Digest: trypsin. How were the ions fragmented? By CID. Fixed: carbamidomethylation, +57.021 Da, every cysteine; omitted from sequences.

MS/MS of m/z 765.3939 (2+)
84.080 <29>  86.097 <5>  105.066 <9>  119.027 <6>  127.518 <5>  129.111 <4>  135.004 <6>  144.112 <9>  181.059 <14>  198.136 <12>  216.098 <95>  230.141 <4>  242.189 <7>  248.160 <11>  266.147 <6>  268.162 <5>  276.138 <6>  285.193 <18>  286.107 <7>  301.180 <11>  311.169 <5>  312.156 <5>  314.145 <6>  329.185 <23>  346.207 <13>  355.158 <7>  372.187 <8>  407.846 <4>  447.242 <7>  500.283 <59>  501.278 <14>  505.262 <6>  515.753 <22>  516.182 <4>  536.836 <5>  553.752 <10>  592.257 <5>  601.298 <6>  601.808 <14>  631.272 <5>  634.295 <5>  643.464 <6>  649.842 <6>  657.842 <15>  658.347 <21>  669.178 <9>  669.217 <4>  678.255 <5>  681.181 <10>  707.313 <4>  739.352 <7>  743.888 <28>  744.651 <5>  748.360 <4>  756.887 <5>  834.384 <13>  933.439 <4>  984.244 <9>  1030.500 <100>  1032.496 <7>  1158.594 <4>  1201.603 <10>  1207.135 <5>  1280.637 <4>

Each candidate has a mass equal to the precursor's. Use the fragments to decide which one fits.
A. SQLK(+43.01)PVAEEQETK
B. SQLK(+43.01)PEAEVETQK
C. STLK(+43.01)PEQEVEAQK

Option A.

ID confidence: 90%
Interpreted peaks: [(84.080, "immonium K-NH3"), (86.097, "immonium L/I"), (216.098, "b2+"), (248.160, "y2+"), (285.193, "LK(+43.01) internal"), (311.169, "b3-H2O+"), (312.156, "b3-NH3+"), (329.185, "b3+"), (500.283, "b4+"), (505.262, "y4+"), (515.753, "y9++"), (601.298, "y10++"), (634.295, "y5+"), (657.842, "y11++"), (658.347, "y11++ iso1"), (756.887, "precursor-NH3++"), (834.384, "y7+"), (933.439, "y8+"), (1030.500, "y9+"), (1201.603, "y10+")]